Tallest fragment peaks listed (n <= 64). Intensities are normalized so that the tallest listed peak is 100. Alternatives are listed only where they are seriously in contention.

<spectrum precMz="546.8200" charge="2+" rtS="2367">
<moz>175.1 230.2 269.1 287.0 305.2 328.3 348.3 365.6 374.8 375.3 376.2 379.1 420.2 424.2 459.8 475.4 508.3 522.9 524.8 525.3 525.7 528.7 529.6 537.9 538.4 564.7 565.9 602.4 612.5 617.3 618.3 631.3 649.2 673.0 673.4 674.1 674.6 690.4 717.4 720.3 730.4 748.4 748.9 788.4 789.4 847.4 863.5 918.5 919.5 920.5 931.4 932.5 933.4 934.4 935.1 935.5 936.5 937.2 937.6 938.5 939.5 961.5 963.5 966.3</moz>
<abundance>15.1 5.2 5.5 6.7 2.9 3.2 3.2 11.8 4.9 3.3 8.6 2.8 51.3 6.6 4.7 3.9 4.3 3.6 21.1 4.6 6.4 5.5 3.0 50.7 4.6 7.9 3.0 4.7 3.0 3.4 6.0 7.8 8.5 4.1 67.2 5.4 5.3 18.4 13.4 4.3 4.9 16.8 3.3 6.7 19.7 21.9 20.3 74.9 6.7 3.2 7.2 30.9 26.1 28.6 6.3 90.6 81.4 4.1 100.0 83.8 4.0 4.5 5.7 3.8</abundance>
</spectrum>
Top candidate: (tmtpro)-DAGTVVAR, probability 99%
Mods: a TMTpro tag on the N-terminus | Formula: C40[13C]7H82N12[15N]2O15 | Monoisotopic mass: 1091.6260 Da | Intensity explained: 31% | Bonds covered: 6 of 7 | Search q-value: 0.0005 | From protein: Peptidase M6-like domain-containing protein (KY5_8028c, A0A291QND1) | Position in protein: 402-409 | Protein's organism: Streptomyces formicae | Observed mass: 1091.625 Da | Residues whose order the peaks leave open: G3-T4
What each peak is:
m/z 175.1: y1
m/z 602.4: y6
m/z 673.4: y7
m/z 420.2: b1
m/z 649.2: b4
m/z 748.4: b5
m/z 847.4: b6
m/z 918.5: b7
m/z 631.3: b4-H2O
m/z 730.4: b5-H2O
m/z 537.9: p-H2O++
m/z 919.5: b7 isotope

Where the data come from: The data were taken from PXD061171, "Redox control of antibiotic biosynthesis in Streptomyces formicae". Species: Streptomyces formicae. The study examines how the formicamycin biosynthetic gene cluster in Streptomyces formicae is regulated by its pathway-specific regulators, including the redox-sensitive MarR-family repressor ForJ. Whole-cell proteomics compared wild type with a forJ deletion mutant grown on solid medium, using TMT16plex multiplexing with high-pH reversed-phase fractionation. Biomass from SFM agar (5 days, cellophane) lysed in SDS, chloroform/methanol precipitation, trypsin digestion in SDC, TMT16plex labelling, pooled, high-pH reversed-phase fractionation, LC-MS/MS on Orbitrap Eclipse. Proteolytic enzyme: trypsin. Spectra were acquired by CID fragmentation; the instrument was Orbitrap Eclipse. Fragments were measured at unit resolution, so match them within 0.5 m/z.